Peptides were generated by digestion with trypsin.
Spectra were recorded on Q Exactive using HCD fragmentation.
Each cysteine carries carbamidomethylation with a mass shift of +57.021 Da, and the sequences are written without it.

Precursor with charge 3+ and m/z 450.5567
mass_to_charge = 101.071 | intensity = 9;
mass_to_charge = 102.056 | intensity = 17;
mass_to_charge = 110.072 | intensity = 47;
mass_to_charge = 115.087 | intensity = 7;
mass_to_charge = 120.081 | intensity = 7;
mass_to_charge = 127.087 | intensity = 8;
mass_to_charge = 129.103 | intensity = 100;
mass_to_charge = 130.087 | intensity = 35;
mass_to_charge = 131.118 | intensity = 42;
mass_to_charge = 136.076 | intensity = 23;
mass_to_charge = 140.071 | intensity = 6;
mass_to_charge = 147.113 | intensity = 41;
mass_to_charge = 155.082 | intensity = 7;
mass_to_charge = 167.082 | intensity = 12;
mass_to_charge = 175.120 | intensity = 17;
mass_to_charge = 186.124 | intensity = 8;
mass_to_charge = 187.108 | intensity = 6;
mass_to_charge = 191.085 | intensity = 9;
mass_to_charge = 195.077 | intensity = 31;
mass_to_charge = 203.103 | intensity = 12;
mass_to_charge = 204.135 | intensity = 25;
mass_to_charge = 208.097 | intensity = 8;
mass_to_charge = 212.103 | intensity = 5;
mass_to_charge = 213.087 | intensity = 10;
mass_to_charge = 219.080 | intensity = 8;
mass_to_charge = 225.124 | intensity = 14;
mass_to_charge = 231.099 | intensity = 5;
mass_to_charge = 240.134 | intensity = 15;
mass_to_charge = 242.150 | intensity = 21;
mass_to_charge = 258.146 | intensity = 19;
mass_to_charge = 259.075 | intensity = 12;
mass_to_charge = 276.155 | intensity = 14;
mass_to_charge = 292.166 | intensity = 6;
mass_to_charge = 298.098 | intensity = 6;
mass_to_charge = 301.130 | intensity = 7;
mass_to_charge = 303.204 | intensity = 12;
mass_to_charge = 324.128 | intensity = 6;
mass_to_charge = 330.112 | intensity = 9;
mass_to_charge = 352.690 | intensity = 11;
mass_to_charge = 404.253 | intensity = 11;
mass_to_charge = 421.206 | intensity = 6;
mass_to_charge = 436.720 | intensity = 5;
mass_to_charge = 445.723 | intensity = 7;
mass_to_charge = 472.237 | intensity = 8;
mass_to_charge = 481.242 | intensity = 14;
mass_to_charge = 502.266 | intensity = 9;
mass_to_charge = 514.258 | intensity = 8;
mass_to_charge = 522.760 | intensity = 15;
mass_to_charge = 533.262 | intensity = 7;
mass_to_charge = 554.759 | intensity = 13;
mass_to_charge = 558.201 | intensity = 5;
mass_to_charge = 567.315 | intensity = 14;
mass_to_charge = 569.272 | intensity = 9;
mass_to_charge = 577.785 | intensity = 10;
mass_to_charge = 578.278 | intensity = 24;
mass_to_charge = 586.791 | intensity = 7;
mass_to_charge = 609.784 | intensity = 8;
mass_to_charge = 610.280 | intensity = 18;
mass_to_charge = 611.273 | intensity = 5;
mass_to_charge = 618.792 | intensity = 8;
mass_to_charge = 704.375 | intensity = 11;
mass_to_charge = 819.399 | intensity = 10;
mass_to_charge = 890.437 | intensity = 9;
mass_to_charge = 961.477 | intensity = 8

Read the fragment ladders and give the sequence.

The precursor ion (m/z 450.5567, charge 3+) has a neutral mass of 1348.648 Da.

y ladder, read from the C-terminal end, beginning with water plus a proton (19.018):
y1 147.113: +128.095 = K
y2 276.155: +129.042 = E
y3 404.253: +128.098 = K
y4 567.315: +163.062 = Y
y5 704.375: +137.060 = H
y6 819.399: +115.024 = D
y7 890.437: +71.038 = A
y8 961.477: +71.040 = A
From the end of the y ladder to the whole peptide (MH+): 388.18 = residues left unassigned

That gives [gap 388.18]AADHYKEK; these steps do not settle the rest.

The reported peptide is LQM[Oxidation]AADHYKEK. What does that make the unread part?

388.18 = LQM[Oxidation] (calculated 388.178)
Total: 1348.645 Da calculated, 1348.648 Da from the precursor.

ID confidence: high
Labelled peaks: 147.113 y1, 276.155 y2, 404.253 y3, 567.315 y4, 704.375 y5, 352.690 y5(2+), 819.399 y6, 890.437 y7, 445.723 y7(2+), 961.477 y8, 481.242 y8(2+), 554.759 y9(2+), 618.792 y10(2+), 242.150 b2, 129.103 y1-H2O, 130.087 y1-NH3, 258.146 y2-H2O, 436.720 y7-H2O(2+), 472.237 y8-H2O(2+), 522.760 y9-CH4SO(2+), 586.791 y10-CH4SO(2+), 609.784 y10-H2O(2+), 610.280 y10-NH3(2+), 225.124 b2-NH3, 191.085 internal M[Oxidation]A-CO, 219.080 internal M[Oxidation]A, 292.166 internal YK, 301.130 internal HY, 324.128 internal ADH, 421.206 internal YKE, 101.071 Imm-Q, 102.056 Imm-E, 110.072 Imm-H, 136.076 Imm-Y